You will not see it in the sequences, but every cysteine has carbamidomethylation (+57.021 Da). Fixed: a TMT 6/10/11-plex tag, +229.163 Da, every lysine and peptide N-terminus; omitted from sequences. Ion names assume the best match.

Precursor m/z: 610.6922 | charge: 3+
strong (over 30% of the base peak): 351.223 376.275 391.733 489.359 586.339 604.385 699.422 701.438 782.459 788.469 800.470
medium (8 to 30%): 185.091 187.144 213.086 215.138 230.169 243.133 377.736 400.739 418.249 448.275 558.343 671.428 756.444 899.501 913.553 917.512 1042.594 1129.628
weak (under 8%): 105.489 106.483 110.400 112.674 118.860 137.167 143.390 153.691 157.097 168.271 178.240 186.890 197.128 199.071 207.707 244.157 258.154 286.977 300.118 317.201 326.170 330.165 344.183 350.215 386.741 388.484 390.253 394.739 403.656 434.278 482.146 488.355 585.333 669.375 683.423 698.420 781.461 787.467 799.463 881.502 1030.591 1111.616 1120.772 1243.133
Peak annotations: 701.438 y(4) | 586.339 b(4) | 800.470 b(6) | 699.422 b(5) | 489.359 y(2) | 376.275 y(1) | 782.459 b(6)-H2O | 788.469 y(5) | 604.385 y(3) | 351.223 y(4)(2+) | 917.512 y(6) | 418.249 b(2) | 1042.594 b(8) | 230.169 whole tag | 671.428 a(5) | 187.144 int. IT-CO | 215.138 int. IT | 558.343 a(4) | 913.553 b(7) | 899.501 y(6)-H2O | 213.086 int. PD | 1129.628 b(9) | 243.133 int. LE | 185.091 int. SP | 300.118 int. SPD | 1030.591 y(7) | 157.097 int. SP-CO | 197.128 int. IT-H2O | 326.170 int. PDI | 683.423 y(4)-H2O | 330.165 int. LES | 317.201 b(1) | 390.253 a(2) | 344.183 int. TLE | 394.739 y(5)(2+) | 1111.616 b(9)-H2O
First choice: STPAITLESPDIK - very high, 99%
Modifications: only the fixed ones | Cleavages seen: 11 of 12 | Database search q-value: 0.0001 | Observed mass: 1829.055 Da | Residues whose order the peaks leave open: P3-A4

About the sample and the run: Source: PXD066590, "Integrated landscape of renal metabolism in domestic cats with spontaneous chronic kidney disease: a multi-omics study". Derived from Felis catus. The sample: material: kidney cortex. The protein sample was treated with trypsin for digestion. The experiment used Orbitrap Fusion Lumos as its mass spectrometer.